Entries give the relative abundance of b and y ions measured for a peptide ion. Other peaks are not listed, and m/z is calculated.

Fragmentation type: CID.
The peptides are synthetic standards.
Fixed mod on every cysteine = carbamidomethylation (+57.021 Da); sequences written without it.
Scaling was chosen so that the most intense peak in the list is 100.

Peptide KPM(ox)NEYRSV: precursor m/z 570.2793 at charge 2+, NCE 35
<peaks>
205.12   2 <y2>,
226.15   11 <b2>,
244.12   1 <b4++>,
262.64   1 <y4++>,
327.17   1 <y5++>,
361.22   4 <y3>,
373.19   1 <b3>,
390.17   1 <b6++>,
457.71   3 <y7++>,
468.22   26 <b7++>,
487.23   1 <b4>,
506.23   100 <y8++>,
511.74   12 <b8++>,
524.28   69 <y4>,
616.28   31 <b5>,
653.33   6 <y5>,
767.37   26 <y6>,
779.34   3 <b6>,
914.40   17 <y7>,
935.44   1 <b7>,
1011.46   27 <y8>,
1022.47   1 <b8>
</peaks>

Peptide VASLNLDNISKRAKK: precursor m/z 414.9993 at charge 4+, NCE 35
<peaks>
147.11   1 <y1>,
171.11   6 <b2>,
258.14   1 <b3>,
275.21   1 <y2>,
277.52   1 <y7+++>,
315.54   3 <y8+++>,
315.72   3 <y5++>,
346.24   1 <y3>,
353.88   1 <y9+++>,
359.24   1 <y6++>,
371.23   1 <b4>,
391.58   1 <y10+++>,
429.59   3 <y11+++>,
437.92   1 <b12+++>,
461.60   1 <b13+++>,
467.28   5 <y12+++>,
472.80   4 <y8++>,
485.27   2 <b5>,
496.29   100 <y13+++>,
502.35   1 <y4>,
504.29   2 <b14+++>,
519.97   45 <y14+++>,
530.32   5 <y9++>,
578.32   1 <b11++>,
586.86   2 <y10++>,
598.36   1 <b6>,
630.44   1 <y5>,
643.88   7 <y11++>,
656.37   1 <b12++>,
691.89   1 <b13++>,
700.42   1 <y12++>,
713.38   1 <b7>,
717.47   1 <y6>,
743.94   1 <y13++>,
827.43   1 <b8>,
830.56   1 <y7>,
944.60   1 <y8>
</peaks>

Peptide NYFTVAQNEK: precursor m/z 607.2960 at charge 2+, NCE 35
<peaks>
276.16   2 <y2>,
278.11   31 <b2>,
295.15   1 <y5++>,
390.20   15 <y3>,
395.21   1 <y7++>,
425.18   42 <b3>,
468.74   5 <y8++>,
518.26   22 <y4>,
526.23   17 <b4>,
550.27   5 <y9++>,
589.29   85 <y5>,
625.30   10 <b5>,
688.36   33 <y6>,
696.34   9 <b6>,
789.41   72 <y7>,
824.39   7 <b7>,
936.48   100 <y8>,
938.44   4 <b8>,
1067.48   3 <b9>,
1099.54   1 <y9>
</peaks>

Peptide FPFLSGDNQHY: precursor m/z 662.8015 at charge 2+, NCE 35
<peaks>
245.13   19 <b2>,
319.14   13 <y2>,
338.64   1 <y5++>,
367.15   2 <y6++>,
392.20   21 <b3>,
410.66   1 <y7++>,
447.20   1 <y3>,
467.21   1 <y8++>,
505.28   22 <b4>,
540.74   9 <y9++>,
561.24   19 <y4>,
572.26   62 <b10++>,
589.27   82 <y10++>,
592.31   10 <b5>,
649.33   2 <b6>,
676.27   5 <y5>,
733.29   39 <y6>,
764.36   17 <b7>,
820.32   100 <y7>,
878.40   2 <b8>,
933.41   39 <y8>,
1006.46   18 <b9>,
1080.47   36 <y9>,
1143.52   2 <b10>,
1177.53   3 <y10>
</peaks>

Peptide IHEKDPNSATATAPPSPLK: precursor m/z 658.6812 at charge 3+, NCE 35
<peaks>
190.60   1 <b3++>,
251.15   12 <b2>,
260.20   1 <y2>,
271.17   1 <y5++>,
312.16   1 <b5++>,
319.70   3 <y6++>,
355.22   1 <y7++>,
357.25   4 <y3>,
360.69   1 <b6++>,
380.19   6 <b3>,
405.74   1 <y8++>,
417.71   2 <b7++>,
441.26   1 <y9++>,
444.28   1 <y4>,
461.22   2 <b8++>,
491.78   1 <y10++>,
496.74   20 <b9++>,
508.29   2 <b4>,
527.30   1 <y11++>,
541.33   4 <y5>,
547.27   13 <b10++>,
582.79   17 <b11++>,
623.31   6 <b5>,
633.31   22 <b12++>,
638.39   100 <y6>,
668.83   23 <b13++>,
676.36   2 <y14++>,
709.42   20 <y7>,
717.35   2 <b14++>,
720.37   1 <b6>,
765.88   1 <b15++>,
797.93   2 <y16++>,
809.40   4 <b16++>,
810.47   34 <y8>,
834.41   3 <b7>,
862.45   18 <y17++>,
881.51   13 <y9>,
914.47   5 <b18++>,
921.44   2 <b8>,
930.98   1 <y18++>,
982.56   13 <y10>,
992.48   5 <b9>,
1053.59   1 <y11>,
1093.53   1 <b10>,
1140.63   1 <y12>,
1164.56   1 <b11>,
1254.67   1 <y13>,
1265.61   1 <b12>,
1336.65   1 <b13>,
1351.72   1 <y14>
</peaks>

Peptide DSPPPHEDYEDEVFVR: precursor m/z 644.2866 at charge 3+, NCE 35
<peaks>
203.07   7 <b2>,
211.13   1 <y3++>,
260.67   2 <y4++>,
274.19   10 <y2>,
300.12   1 <b3>,
316.15   1 <b6++>,
382.70   5 <y6++>,
397.17   2 <b4>,
421.26   65 <y3>,
447.22   5 <y7++>,
494.22   2 <b5>,
519.71   3 <b9++>,
520.32   47 <y4>,
528.75   9 <y8++>,
584.23   13 <b10++>,
586.27   2 <y9++>,
649.37   10 <y5>,
650.79   3 <y10++>,
706.27   16 <b12++>,
719.32   1 <y11++>,
755.80   34 <b13++>,
760.33   2 <b7>,
764.39   28 <y6>,
767.84   16 <y12++>,
816.37   95 <y13++>,
829.34   7 <b14++>,
864.90   100 <y14++>,
875.35   1 <b8>,
878.87   3 <b15++>,
893.44   8 <y7>,
908.41   2 <y15++>,
1038.42   1 <b9>,
1056.50   1 <y8>,
1167.46   1 <b10>,
1171.53   1 <y9>,
1411.53   1 <b12>
</peaks>

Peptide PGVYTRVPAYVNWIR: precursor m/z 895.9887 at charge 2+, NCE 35
<peaks>
254.15   1 <b3>,
288.20   1 <y2>,
387.22   1 <b7++>,
417.21   4 <b4>,
435.75   1 <b8++>,
461.25   1 <y7++>,
471.26   2 <b9++>,
474.28   3 <y3>,
509.78   1 <y8++>,
518.26   2 <b5>,
552.80   6 <b10++>,
559.31   1 <y9++>,
588.33   5 <y4>,
602.33   6 <b11++>,
637.36   4 <y10++>,
659.35   11 <b12++>,
674.36   27 <b6>,
687.39   7 <y5>,
687.89   7 <y11++>,
752.39   6 <b13++>,
769.42   4 <y12++>,
773.43   17 <b7>,
847.46   7 <y14++>,
850.46   7 <y6>,
870.48   4 <b8>,
921.49   3 <y7>,
941.52   7 <b9>,
1018.55   100 <y8>,
1104.58   11 <b10>,
1117.62   38 <y9>,
1203.65   13 <b11>,
1273.72   2 <y10>,
1317.69   16 <b12>,
1374.76   1 <y11>,
1503.77   7 <b13>,
1537.83   1 <y12>,
1616.86   14 <b14>,
1636.90   1 <y13>
</peaks>

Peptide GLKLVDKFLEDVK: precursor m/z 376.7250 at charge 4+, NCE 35
<peaks>
147.11   4 <y1>,
150.11   1 <b3++>,
171.11   7 <b2>,
181.11   1 <y3++>,
206.65   1 <b4++>,
246.18   35 <y2>,
252.17   1 <b7+++>,
256.18   9 <b5++>,
299.21   3 <b3>,
301.19   1 <b8+++>,
302.17   1 <y5++>,
313.70   8 <b6++>,
331.85   2 <y8+++>,
338.88   1 <b9+++>,
361.21   25 <y3>,
364.87   2 <y9+++>,
375.71   1 <y6++>,
381.90   2 <b10+++>,
402.56   1 <y10+++>,
412.29   12 <b4>,
420.24   31 <b11+++>,
439.75   24 <y7++>,
445.26   100 <y11+++>,
451.28   5 <b8++>,
453.26   1 <b12+++>,
482.96   7 <y12+++>,
490.25   10 <y4>,
497.27   62 <y8++>,
507.82   19 <b9++>,
511.36   5 <b5>,
546.80   7 <y9++>,
572.34   4 <b10++>,
603.33   3 <y5>,
603.34   3 <y10++>,
626.39   1 <b6>,
629.86   3 <b11++>,
750.40   2 <y6>,
754.48   1 <b7>
</peaks>

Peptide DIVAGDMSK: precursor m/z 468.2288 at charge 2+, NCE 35
<peaks>
147.11   25 <y1>,
229.12   38 <b2>,
234.14   4 <y2>,
269.12   1 <y5++>,
304.64   2 <y6++>,
328.19   28 <b3>,
354.17   10 <y7++>,
365.19   1 <y3>,
399.22   23 <b4>,
456.25   7 <b5>,
480.21   2 <y4>,
537.23   32 <y5>,
571.27   1 <b6>,
608.27   49 <y6>,
702.31   3 <b7>,
707.34   100 <y7>,
789.34   66 <b8>,
820.42   1 <y8>
</peaks>

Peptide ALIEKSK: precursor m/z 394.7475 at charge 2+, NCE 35
<peaks>
147.11   1 <y1>,
185.13   22 <b2>,
234.14   3 <y2>,
246.14   1 <y4++>,
278.18   1 <b5++>,
298.21   4 <b3>,
302.69   27 <y5++>,
321.69   1 <b6++>,
359.23   17 <y6++>,
362.24   7 <y3>,
427.26   3 <b4>,
491.28   31 <y4>,
555.35   1 <b5>,
604.37   100 <y5>,
642.38   2 <b6>,
717.45   1 <y6>
</peaks>

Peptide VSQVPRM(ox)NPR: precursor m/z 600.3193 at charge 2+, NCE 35
<peaks>
175.12   5 <y1>,
187.11   3 <b2>,
272.17   38 <y2>,
315.17   94 <b3>,
334.20   1 <b6++>,
386.21   58 <y3>,
393.71   28 <y6++>,
414.23   56 <b4>,
443.24   20 <y7++>,
464.74   10 <b8++>,
507.27   33 <y8++>,
513.26   9 <b9++>,
533.25   100 <y4>,
667.39   41 <b6>,
689.35   5 <y5>,
786.40   27 <y6>,
814.42   11 <b7>,
885.47   6 <y7>,
928.47   90 <b8>,
1013.53   2 <y8>,
1025.52   12 <b9>
</peaks>